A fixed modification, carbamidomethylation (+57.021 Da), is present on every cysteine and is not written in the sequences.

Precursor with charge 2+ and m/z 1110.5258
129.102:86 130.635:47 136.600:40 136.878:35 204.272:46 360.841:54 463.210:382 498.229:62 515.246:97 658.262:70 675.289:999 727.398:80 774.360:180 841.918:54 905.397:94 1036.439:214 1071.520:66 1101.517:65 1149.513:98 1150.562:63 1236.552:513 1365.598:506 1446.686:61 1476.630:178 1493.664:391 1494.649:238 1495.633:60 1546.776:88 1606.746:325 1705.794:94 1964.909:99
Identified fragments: y(3) at 463.210, y(5) at 675.289, y(6) at 774.360, y(7) at 905.397, y(8) at 1036.439, y(9) at 1149.513, y(10) at 1236.552, y(11) at 1365.598, y(12) at 1493.664, y(13) at 1606.746, y(14) at 1705.794, b(4) at 515.246, b(6) at 727.398, b(9) at 1071.520, b(12) at 1446.686, y(5)-17 at 658.262, y(12)-17 at 1476.630, b(4)-17 at 498.229, precursor-18(2+) at 1101.517
Candidate peptides:
1. KQEEVLQESLMMVPDCQR (prob. 99%)
PTMs: only the fixed ones; Molecular formula: C91H154N26O32S3; Error: -0.6 ppm; Backbone bonds with an ion: 11 of 17

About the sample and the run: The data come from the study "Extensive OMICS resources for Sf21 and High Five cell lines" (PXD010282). Species in the dataset: Spodoptera frugiperda and Trichoplusia ni. The protein sample was treated with trypsin for digestion. Charge deconvolution was applied to those fragments whose charge was readable.